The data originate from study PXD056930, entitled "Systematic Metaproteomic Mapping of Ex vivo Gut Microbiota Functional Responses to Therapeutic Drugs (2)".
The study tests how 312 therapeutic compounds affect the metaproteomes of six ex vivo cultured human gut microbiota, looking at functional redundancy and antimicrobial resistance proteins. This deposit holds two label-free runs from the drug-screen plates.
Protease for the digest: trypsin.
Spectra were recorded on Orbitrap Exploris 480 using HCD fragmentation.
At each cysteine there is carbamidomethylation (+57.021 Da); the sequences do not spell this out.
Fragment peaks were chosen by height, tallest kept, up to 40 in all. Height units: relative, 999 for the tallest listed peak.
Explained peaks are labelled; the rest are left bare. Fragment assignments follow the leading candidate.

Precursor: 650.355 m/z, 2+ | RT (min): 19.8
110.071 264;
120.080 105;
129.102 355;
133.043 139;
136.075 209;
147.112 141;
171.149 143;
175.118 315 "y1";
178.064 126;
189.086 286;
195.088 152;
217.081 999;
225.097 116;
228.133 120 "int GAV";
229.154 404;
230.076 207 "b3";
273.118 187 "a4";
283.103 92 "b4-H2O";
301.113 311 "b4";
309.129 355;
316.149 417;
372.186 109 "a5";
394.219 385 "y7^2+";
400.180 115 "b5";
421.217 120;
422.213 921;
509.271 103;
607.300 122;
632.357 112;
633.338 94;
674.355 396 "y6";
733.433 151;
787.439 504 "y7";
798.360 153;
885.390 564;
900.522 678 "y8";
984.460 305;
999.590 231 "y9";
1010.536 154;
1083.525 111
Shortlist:
1) GDGAVLINAEGKR - 99%
Mods: none
Formula: C54H94N18O19
Calculated monoisotopic mass: 1298.6943 Da
Share of listed intensity explained: 34%
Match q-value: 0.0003
Order taken from the database: G1-G3, N8-K12